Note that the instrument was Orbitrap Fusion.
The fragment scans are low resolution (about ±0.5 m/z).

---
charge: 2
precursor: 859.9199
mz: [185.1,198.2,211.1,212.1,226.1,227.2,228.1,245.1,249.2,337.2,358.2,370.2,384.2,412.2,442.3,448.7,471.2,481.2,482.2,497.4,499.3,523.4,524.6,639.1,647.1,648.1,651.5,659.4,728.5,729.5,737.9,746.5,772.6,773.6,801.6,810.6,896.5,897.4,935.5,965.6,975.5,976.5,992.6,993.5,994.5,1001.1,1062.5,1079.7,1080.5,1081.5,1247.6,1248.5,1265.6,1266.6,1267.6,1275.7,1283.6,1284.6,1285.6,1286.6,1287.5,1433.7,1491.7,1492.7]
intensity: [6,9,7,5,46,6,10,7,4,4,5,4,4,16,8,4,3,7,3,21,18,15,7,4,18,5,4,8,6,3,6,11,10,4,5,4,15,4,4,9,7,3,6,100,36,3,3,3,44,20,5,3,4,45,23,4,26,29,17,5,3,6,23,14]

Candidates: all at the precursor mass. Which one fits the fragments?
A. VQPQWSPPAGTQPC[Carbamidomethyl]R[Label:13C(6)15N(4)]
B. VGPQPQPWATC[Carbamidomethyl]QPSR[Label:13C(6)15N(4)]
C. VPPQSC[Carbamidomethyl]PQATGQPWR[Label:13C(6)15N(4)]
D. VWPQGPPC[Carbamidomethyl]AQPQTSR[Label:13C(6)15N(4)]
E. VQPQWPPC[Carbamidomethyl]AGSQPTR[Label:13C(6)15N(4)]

VQPQWSPPAGTQPC[Carbamidomethyl]R[Label:13C(6)15N(4)], choice A.

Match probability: 99%
Peak identities: y1 (185.1), b2-17 (211.1), b2 (228.1), y3 (442.3), y8^2 (448.7), y9^2 (497.4), y6 (728.5), y6 isotope (729.5), y13^2 (746.5), y14^2 (810.6), y8 (896.5), y8 isotope (897.4), y9-18 (975.5), y9 (993.5), y9 isotope (994.5), y10-18 (1062.5), y10 (1080.5), y10 isotope (1081.5), y11 (1266.6), y11 isotope (1267.6), y13 (1491.7), y13 isotope (1492.7)